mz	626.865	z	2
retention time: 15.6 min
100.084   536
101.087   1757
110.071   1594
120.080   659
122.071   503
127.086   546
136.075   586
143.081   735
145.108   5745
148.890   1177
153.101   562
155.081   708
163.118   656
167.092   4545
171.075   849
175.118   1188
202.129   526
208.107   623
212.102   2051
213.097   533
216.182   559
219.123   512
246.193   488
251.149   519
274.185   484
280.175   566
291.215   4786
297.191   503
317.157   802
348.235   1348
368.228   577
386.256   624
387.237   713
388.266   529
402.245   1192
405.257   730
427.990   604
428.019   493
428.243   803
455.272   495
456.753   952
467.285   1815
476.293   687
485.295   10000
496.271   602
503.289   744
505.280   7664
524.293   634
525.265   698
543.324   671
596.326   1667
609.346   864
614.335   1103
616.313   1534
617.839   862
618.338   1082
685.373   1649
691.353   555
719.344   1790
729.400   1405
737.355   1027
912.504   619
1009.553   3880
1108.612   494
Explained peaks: 291.215 (y(1)+ +K[+144.1021]), 485.295 (y(2)+ +H[+57.0215]), 614.335 (y(3)+ +E), 685.373 (y(4)+ +A), 428.243 (y(6)++ +GL), 912.504 (y(7)+ +G), 456.753 (y(7)++), 1009.553 (y(8)+ +P), 505.280 (y(8)++), 455.272 (b(4)+), 274.185 (y(1)-NH3+), 467.285 (y(2)-H2O+), 596.326 (y(3)-H2O+), 496.271 (y(8)-H2O++), 216.182 (a(1)+), 127.086 (internal-PG-CO), 155.081 (internal-PG), 212.102 (internal-PGG), 525.265 (internal-PGGLAE), 110.071 (Imm-H), 145.108 (whole tag)
Best hit: [+144.1021]-VPGGLAEH[+57.0215]K[+144.1021]
Est. probability: 0.90
PTMs: an iTRAQ 4-plex tag on the N-terminus, carbamidomethylation on H8 and an iTRAQ 4-plex tag on K9 | Formula: C50[13C]6H93N15[15N]2O15 | Calculated monoisotopic mass: 1251.7179 Da | Intensity explained: 56% | Bond coverage: 8 of 8 | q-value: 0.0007 | Protein match: Decorin (DCN, P07585) | Protein's organism: Homo sapiens | Measured neutral mass: 1251.715 Da | Residues whose order the peaks leave open: none

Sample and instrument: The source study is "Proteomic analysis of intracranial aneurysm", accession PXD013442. The sample was prepared from Homo sapiens. Recorded for this sample: material: brain vessel tissue; groups in itraq mix: control and three intracranial aneurysm subgroups (pooled). Enzyme used for proteolysis: trypsin. The measurements used LTQ Orbitrap as the mass spectrometer and HCD for fragmentation.